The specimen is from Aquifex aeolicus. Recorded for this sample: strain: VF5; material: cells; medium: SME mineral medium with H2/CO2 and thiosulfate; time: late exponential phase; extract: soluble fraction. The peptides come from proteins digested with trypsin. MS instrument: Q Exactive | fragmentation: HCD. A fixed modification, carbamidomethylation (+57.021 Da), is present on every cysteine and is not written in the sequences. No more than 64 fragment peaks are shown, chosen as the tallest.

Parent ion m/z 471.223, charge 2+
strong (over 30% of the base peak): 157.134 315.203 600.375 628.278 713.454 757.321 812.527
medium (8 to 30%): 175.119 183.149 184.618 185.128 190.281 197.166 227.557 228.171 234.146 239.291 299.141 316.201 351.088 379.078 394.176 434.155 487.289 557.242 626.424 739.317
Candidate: ALEAYCSK
Probability: 0.99
Modifications: only the fixed ones
Formula: C40H64N10O14S
Calculated monoisotopic mass: 940.4324 Da
Intensity explained: 34%
Protein match: Uncharacterized lipoprotein aq_1262 (aq_1262, O67301)
Protein positions: 425-432
Taxon: Aquifex aeolicus
Precursor neutral mass: 940.431 Da
Order not shown by the fragments: A1-L2, S7-K8
Explained peaks: {"a2": 157.134, "b2": 185.128, "y2": 234.146, "y3": 394.176, "y4": 557.242, "y5": 628.278, "y6-H2O": 739.317, "y6": 757.321}
Another precursor seems to contribute: KVIITAPAK (2+), giving b2 228.171, y3 315.203, y5 487.289, y6 600.375, b6 626.424, y7 713.454, y8 812.527